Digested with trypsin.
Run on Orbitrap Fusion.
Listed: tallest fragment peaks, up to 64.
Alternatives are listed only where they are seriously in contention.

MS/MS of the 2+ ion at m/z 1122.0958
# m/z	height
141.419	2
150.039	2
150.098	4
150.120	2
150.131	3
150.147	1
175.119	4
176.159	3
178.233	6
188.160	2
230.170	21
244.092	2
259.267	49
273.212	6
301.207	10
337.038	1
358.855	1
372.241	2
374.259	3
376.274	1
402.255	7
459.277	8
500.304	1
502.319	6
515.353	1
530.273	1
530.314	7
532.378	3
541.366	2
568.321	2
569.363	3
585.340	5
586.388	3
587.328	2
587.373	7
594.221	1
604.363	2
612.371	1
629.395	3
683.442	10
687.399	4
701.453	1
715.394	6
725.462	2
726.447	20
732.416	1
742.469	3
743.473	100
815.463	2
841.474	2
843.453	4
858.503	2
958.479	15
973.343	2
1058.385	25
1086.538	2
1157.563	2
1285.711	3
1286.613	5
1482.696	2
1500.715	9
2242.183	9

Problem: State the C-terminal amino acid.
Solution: Arginine, written R.

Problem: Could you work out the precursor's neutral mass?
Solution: A neutral mass of 2242.177 Da follows from (m/z − 1.00728) × 2.

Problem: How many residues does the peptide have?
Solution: The peptide is 17 residues long.

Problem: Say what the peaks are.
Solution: y1 +R 175.119, y2 +K(tmt) 532.378, y4 +PN 743.473, y5 +D 858.503, y9 1285.711, b1 +(tmt)-A 301.207, b2 +T 402.255, b3 +G 459.277, b4 +A 530.314, b6 +GQ 715.394, b7 +Q 843.453, b8 +D 958.479, b9 +Q 1086.538, b11 +AE 1286.613, b13 +VD 1500.715, y2-NH3 515.353, y3-NH3 629.395, y4-H2O 725.462, y4-NH3 726.447, y5-NH3 841.474, b13-H2O 1482.696, a1 273.212, a2 374.259, a4 502.319, a6 687.399, a7 815.463, internal QD 244.092, internal PNK(tmt) 569.363, tag ion 230.170

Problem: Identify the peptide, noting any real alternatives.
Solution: (tmt)-ATGAGQQDQAEVDPNK(tmt)R, secure

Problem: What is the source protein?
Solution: Dihydrolipoyllysine-residue acetyltransferase component of pyruvate dehydrogenase complex (pdhC, P21883), residues 123 to 139.

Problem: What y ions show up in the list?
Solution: y1, y2, y4, y5 and y9.